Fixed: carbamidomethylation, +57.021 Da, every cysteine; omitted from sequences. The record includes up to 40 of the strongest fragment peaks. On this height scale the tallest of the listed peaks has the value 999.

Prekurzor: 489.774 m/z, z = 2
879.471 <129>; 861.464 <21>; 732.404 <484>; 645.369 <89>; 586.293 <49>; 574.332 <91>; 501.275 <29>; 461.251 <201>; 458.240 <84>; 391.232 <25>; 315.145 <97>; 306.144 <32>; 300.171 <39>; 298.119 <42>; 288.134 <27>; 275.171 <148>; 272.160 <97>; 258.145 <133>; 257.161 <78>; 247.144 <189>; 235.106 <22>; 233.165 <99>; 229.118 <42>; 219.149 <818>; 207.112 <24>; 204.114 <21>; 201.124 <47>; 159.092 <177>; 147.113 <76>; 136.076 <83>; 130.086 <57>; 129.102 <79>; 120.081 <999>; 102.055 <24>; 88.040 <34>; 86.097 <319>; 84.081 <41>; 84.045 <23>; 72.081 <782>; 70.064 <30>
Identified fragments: y1 +K (147.113), y2 +Q (275.171), y3 +W (461.251), y4 +L (574.332), y5 +A (645.369), y6 +S (732.404), y7 +F (879.471), b2 +VF (247.144), y1-H2O (129.102), y1-NH3 (130.086), y2-H2O (257.161), y2-NH3 (258.145), y7-H2O (861.464), a2 (219.149), int(FS-CO) (207.112), int(FS) (235.106), int(SAL) (272.160), int(FSA-H2O) (288.134), int(LW) (300.171), int(FSA) (306.144), int(WQ) (315.145), int(SALW) (458.240), imm(V) (72.081), imm(Q-NH3) (84.045), imm(K-NH3) (84.081), imm(L/I) (86.097), imm(F) (120.081), imm(W) (159.092)
What it could be:
- VFSALWQK, 99%
Share of listed intensity explained: 91%
Cleavages seen: 7 of 7
Protein match: ATP-dependent DNA helicase II subunit 1 (ku70, Q0W024)
Species: Sordaria macrospora
Stretches of unproven order: none

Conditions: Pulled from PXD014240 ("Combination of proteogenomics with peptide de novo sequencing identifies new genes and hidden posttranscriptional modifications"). The sample under study is from Sordaria macrospora. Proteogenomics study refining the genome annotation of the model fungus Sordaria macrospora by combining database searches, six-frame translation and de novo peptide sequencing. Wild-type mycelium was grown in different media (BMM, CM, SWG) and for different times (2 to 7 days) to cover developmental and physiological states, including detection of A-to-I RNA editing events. Recorded for this sample: strain: R19027 (wild type); genotype: wild type; genome: PRJNA391581; material: mycelium; time: 7 days; medium: BMM liquid medium; method: trypsin digestion, pH 8. The proteins had been digested by trypsin.